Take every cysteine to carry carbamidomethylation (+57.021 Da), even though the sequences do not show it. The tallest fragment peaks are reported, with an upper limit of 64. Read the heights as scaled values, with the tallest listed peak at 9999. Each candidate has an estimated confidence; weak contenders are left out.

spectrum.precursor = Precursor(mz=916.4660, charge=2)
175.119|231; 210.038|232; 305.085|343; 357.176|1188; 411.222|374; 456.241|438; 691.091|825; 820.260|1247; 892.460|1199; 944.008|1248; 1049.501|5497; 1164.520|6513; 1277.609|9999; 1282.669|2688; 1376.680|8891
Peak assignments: 175.119 = y1, 1049.501 = y10, 1164.520 = y11, 1277.609 = y12, 1376.680 = y13, 357.176 = b4, 456.241 = b5
ID: VGAEVVIDSGCATVAEVR [0.90]
PTMs: only the fixed ones
Calculated mass: 1830.9146 Da
Precursor error: +1.6 ppm
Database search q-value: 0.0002
Protein match: Uncharacterized protein (CHLRE_02g141100v5, A8J0N1)
Neutral mass: 1830.917 Da

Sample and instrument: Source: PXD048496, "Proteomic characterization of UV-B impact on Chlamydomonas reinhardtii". Sample species: Chlamydomonas reinhardtii. Protease used: trypsin. Instrument of acquisition: Q Exactive HF.